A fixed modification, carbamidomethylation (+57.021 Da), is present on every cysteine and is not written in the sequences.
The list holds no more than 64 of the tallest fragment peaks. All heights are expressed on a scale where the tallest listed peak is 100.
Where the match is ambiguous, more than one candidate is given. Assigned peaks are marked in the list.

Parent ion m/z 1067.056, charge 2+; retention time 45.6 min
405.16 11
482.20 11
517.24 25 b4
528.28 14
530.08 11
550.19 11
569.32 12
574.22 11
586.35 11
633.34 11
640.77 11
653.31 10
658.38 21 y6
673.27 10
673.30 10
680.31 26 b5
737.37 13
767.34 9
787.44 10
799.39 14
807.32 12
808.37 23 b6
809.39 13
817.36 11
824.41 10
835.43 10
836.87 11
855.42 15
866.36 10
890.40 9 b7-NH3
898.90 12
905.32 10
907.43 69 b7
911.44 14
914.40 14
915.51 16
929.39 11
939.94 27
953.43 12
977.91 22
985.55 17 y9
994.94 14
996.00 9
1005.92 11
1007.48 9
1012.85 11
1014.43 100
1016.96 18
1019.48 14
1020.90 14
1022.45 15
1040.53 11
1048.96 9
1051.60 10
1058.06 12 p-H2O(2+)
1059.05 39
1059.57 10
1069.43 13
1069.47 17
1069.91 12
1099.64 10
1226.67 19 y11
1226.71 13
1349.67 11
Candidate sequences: {"M[Oxidation]QQLYQVQLAQQQAALQK": 0.40}

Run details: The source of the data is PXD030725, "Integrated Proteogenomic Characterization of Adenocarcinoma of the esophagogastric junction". Taxonomy: Homo sapiens. The sample: material: esophagogastric junction tissue. Digest: trypsin. MS/MS acquired on autoflex.